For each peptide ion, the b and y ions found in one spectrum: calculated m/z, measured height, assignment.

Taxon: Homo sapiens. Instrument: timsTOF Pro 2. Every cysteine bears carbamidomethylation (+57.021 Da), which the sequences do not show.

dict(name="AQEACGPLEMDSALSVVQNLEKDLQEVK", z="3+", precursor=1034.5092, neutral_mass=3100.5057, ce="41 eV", productMz=np.array([329.146,375.224,400.183,551.311,560.213,616.366,617.235,721.896,731.393,827.372,859.488,871.488,988.531,1073.557,1138.078,1194.620,1243.146,1271.657,1351.672,1387.191,1451.712]), abundance=np.array([71,77,57,62,90,43,46,58,25,100,7,89,22,70,51,55,53,40,56,68,57]), annotation=["b3","y3","b4","y9 2+","b5","y5","b6","y12 2+","y6","b8","y7","y15 2+","y8","y19 2+","y20 2+","y21 2+","y22 2+","y23 2+","y24 2+","y25 2+","y26 2+"])

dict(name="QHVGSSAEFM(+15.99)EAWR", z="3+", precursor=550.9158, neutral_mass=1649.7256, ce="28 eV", productMz=np.array([361.198,365.193,428.195,432.235,509.247,561.278,596.279,610.256,645.775,667.316,708.313,796.358,855.382,943.427,984.424]), abundance=np.array([66,59,78,67,92,95,59,8,100,88,53,8,62,54,48]), annotation=["y2","b3","y6 2+","y3","b5","y4","b6","b11 2+","b12 2+","b7","y5","b8","y6","b9","y7"])

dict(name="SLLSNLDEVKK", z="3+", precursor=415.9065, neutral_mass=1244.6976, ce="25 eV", productMz=np.array([275.208,314.207,374.276,423.240,466.756,503.319,515.282,523.298,579.840,618.346,628.366,731.430,743.393,845.473,932.505,1045.589]), abundance=np.array([59,37,52,63,41,39,53,78,41,100,34,46,28,76,57,44]), annotation=["y2","b3","y3","y7 2+","y8 2+","y4","b5","y9 2+","y10 2+","y5","b6","y6","b7","y7","y8","y9"])

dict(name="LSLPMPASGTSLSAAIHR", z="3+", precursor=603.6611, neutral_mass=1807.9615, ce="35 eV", productMz=np.array([248.653,312.178,327.688,425.262,496.299,550.296,567.336,585.815,634.341,654.368,699.862,748.388,767.452,804.930,854.484,955.532,1012.553,1099.585,1170.623,1267.675]), abundance=np.array([55,34,51,29,38,57,11,51,100,43,31,26,38,31,57,33,34,27,16,16]), annotation=["y4 2+","y2","y6 2+","y3","y4","y11 2+","y5","y12 2+","y13 2+","y6","y14 2+","y15 2+","y7","y16 2+","y8","y9","y10","y11","y12","y13"])